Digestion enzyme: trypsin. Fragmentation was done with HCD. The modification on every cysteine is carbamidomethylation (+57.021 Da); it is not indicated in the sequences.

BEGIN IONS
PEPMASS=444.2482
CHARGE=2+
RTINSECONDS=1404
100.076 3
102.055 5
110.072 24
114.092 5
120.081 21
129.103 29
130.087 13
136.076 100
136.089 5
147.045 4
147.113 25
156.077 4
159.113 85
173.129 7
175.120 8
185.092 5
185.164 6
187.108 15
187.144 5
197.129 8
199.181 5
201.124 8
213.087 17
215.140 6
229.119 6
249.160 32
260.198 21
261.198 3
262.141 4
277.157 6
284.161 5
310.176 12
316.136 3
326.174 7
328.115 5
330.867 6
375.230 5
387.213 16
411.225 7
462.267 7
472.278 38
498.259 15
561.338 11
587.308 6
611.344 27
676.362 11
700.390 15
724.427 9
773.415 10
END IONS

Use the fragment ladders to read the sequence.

The 2+ precursor at m/z 444.2482 corresponds to a neutral mass of 886.482 Da.

y-ion series, C-terminus onward, starting at 19.018 (water plus a proton):
y1 147.113: +128.095 = K
y2 310.176: +163.063 = Y
y3 411.225: +101.049 = T
y4 498.259: +87.034 = S
y5 611.344: +113.085 = L/I
y6 724.427: +113.083 = L/I
From the end of the y ladder to the whole peptide (MH+): 163.06 = Y

The spectrum matches YLISTYK, whose calculated mass is 886.480 Da. These steps cannot tell L from I.

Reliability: very high, 99%
Annotation: 147.113 = y1 | 310.176 = y2 | 411.225 = y3 | 498.259 = y4 | 611.344 = y5 | 724.427 = y6 | 277.157 = b2 | 129.103 = y1-H2O | 130.087 = y1-NH3 | 249.160 = a2 | 136.076 = imm(Y)